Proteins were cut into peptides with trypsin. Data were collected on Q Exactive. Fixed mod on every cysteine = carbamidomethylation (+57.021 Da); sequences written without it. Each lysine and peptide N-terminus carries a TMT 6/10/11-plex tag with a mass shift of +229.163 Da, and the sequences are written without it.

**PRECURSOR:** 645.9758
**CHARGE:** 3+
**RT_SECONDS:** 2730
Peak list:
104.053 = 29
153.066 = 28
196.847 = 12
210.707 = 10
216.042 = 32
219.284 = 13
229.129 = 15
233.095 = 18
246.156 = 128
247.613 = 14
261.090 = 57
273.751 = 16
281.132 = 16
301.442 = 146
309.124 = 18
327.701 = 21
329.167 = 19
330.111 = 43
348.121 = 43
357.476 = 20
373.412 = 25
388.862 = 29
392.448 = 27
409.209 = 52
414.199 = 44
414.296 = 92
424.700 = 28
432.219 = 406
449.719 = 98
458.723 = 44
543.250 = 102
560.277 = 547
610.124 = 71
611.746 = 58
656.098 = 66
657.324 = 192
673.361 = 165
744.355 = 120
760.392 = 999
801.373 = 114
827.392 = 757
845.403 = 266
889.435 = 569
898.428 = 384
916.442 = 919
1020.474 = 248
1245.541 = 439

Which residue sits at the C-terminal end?
R = arginine.

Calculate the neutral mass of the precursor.
Applying (m/z − 1.00728) × 3 yields 1934.906 Da.

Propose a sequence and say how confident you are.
{"ALY(ph)STAMESIQGEAR": 0.99}

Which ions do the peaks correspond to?
y7: 760.39
b6: 916.44
b5-H2O: 827.39
y8: 889.44
y5: 560.28
b9-H2O: 1245.54
y4: 432.22
b6-H2O: 898.43
b5: 845.40
y9: 1020.47
b3: 657.32
y6: 673.36
y2: 246.16
b4: 744.36
y5-NH3: 543.25
b2: 414.30
internal-ME: 261.09
internal-MES: 348.12
internal-MES-H2O: 330.11
Y(ph) immonium: 216.04
M immonium: 104.05
internal-ME-CO: 233.10
y2-NH3: 229.13